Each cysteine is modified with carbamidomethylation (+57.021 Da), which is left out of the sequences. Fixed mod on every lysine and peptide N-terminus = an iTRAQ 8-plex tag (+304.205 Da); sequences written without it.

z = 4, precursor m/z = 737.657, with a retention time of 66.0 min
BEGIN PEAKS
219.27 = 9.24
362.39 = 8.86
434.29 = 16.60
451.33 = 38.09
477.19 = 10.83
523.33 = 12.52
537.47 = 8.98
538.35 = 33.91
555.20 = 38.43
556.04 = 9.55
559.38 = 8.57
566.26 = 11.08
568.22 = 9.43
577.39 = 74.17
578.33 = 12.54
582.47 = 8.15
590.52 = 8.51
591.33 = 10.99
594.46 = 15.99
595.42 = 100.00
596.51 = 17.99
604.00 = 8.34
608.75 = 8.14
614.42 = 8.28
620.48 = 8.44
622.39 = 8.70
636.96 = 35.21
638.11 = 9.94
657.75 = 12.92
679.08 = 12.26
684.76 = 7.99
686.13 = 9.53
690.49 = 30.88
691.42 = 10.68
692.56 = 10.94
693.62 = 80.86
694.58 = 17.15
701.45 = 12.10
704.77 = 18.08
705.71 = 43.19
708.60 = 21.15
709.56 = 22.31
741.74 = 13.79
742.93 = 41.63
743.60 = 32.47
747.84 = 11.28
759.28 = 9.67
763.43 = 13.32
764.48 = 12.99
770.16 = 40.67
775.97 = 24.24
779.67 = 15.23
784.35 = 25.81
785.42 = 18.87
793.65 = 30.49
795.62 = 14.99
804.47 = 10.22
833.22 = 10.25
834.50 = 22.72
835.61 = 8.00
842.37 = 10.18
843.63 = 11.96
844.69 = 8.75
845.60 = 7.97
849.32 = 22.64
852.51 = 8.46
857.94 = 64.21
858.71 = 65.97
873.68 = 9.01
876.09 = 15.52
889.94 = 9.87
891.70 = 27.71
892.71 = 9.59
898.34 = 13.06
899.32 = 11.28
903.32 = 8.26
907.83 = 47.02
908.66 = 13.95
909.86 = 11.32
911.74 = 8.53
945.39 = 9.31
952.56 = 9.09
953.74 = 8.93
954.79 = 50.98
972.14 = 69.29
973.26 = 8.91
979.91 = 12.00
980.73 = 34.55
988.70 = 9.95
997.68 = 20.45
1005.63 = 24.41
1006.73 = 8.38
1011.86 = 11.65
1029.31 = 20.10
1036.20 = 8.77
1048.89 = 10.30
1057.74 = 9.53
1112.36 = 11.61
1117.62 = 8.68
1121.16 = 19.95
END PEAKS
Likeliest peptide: EKGADYLVTEVENGGS[Dehydrated]LGSK
Probability: 75%
Neutral mass: 2946.599 Da
Assigned peaks: 595.42 y3, 693.62 b7(2+), 577.39 y3-H2O, 972.14 b12(2+), 857.94 b10(2+), 907.83 b11(2+), 742.93 b8(2+), 451.33 y1, 636.96 b6(2+), 538.35 y2, 690.49 y4-H2O, 793.65 b9(2+), 1005.63 y8, 834.50 y6, 708.60 y4, 1029.31 b13(2+), 596.51 y3 iso1, 434.29 b1, 1057.74 b14(2+), 1117.62 y9-NH3, 1006.73 y8 iso1, 835.61 y6 iso1

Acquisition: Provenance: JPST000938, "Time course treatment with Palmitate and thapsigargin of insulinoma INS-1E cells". The sample was obtained from Rattus rattus. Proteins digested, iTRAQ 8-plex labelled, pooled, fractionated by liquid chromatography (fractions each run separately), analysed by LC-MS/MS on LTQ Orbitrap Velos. The protease here was trypsin. Instrument: LTQ Orbitrap Velos, CID. Fragment m/z values are accurate only to about 0.5.